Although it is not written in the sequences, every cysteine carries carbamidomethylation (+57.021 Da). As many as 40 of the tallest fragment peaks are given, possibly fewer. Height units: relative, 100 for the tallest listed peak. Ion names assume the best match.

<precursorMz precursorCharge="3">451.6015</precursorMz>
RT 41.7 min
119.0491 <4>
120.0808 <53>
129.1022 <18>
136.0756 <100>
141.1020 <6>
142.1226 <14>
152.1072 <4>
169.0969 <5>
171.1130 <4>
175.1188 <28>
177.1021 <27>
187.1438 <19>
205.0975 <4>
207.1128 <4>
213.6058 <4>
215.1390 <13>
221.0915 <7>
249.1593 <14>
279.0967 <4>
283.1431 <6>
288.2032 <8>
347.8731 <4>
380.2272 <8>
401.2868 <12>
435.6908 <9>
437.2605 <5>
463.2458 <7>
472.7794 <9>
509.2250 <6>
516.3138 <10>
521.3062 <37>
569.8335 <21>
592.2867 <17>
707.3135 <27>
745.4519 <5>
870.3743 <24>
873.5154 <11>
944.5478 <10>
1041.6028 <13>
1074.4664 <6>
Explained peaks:
175.1188: y1 +R
288.2032: y2 +L
401.2868: y3 +I
516.3138: y4 +D
745.4519: y6 +TK
873.5154: y8 +GA
437.2605: y8++
944.5478: y9 +A
472.7794: y9++
1041.6028: y10 +P
521.3062: y10++
347.8731: y10+++
569.8335: y11++ +P
380.2272: y11+++
215.1390: b2 +IT
187.1438: a2
Best match: ITPPAGATKDILR
Reliability: 99%
PTMs: none
Molecular formula: C60H105N17O18
Precursor mass error: +0.2 ppm
Matched intensity: 36%
Bond coverage: 9 of 12
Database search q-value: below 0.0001
Organism: Dreissena polymorpha
Residues the ladder does not order: I1-T2, G6-A7, T8-K9

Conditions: Sample species: Dreissena polymorpha. Proteins were digested with trypsin. The mass spectrometer used for acquisition was Q Exactive.